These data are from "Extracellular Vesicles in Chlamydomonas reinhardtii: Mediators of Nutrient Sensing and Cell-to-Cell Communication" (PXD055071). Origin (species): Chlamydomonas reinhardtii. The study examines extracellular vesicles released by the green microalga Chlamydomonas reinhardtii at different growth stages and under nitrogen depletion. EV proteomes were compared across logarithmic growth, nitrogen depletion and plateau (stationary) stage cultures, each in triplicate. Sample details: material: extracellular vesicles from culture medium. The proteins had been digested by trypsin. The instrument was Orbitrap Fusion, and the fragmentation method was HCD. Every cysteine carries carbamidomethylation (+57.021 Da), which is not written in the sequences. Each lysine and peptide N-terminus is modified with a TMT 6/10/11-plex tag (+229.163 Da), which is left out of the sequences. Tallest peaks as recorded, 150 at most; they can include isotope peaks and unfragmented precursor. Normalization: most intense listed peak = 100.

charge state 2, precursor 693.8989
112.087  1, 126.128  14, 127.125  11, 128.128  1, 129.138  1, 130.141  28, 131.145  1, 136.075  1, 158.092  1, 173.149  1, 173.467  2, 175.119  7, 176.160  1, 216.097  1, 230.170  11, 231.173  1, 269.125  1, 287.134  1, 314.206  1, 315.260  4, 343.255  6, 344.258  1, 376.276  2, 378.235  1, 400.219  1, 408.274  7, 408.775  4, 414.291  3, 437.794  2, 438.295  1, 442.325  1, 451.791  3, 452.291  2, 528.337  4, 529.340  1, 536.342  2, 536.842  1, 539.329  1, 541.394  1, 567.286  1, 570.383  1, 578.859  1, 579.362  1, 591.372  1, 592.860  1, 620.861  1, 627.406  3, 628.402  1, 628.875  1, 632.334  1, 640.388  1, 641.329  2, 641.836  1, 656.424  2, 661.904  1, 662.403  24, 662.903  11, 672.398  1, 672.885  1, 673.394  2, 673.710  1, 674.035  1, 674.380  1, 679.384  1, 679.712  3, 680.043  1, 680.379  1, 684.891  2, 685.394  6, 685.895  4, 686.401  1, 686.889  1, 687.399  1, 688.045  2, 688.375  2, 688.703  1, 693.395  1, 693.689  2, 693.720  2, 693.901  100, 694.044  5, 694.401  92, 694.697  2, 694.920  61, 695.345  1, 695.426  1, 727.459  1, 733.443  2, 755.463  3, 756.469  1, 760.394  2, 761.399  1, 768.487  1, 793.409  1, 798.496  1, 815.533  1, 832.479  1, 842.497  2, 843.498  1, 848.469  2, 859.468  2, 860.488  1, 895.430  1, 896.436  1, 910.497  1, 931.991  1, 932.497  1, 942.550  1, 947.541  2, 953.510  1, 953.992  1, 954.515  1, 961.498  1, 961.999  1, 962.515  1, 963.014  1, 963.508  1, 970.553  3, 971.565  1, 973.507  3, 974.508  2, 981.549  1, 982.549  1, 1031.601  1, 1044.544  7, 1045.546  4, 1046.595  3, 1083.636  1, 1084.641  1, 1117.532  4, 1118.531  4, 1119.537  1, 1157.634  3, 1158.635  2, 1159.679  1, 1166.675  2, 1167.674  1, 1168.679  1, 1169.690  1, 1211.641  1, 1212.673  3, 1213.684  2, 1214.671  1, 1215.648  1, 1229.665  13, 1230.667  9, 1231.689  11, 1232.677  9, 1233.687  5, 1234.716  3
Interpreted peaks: 175.119 [y1+], 632.334 [y5+], 760.394 [y6+], 859.468 [y7+], 973.507 [y8+], 1044.544 [y9+], 343.255 [b1+], 414.291 [b2+], 528.337 [b3+], 627.406 [b4+], 755.463 [b5+], 842.497 [b6+], 970.553 [b7+], 1083.636 [b8+], 1212.673 [b9+], 158.092 [y1-NH3+], 287.134 [y2-NH3+], 400.219 [y3-NH3+], 315.260 [a1+], 684.891 [parent-H2O++], 693.901 [parent++], 112.087 [imm(R-NH3)], 230.170 [whole tag], 126.128 [reporter], 127.125 [reporter], 128.128 [reporter], 129.138 [reporter], 130.141 [reporter], 131.145 [reporter], 231.173 [whole tag isotope], 344.258 [b1+ isotope], 529.340 [b3+ isotope], 694.401 [parent++ isotope], 756.469 [b5+ isotope], 761.399 [y6+ isotope], 843.498 [b6+ isotope], 974.508 [y8+ isotope], 1045.546 [y9+ isotope], 1084.641 [b8+ isotope], 1213.684 [b9+ isotope]
Likeliest peptide: LANVQSQLER (confident, 99%)
Modified residues: only the fixed ones | Elemental formula: C56[13C]4H104N17[15N]O19 | Calculated monoisotopic mass: 1385.7830 Da | Mass error: +0.2 ppm | Organism: Chlamydomonas reinhardtii | Precursor neutral mass: 1385.783 Da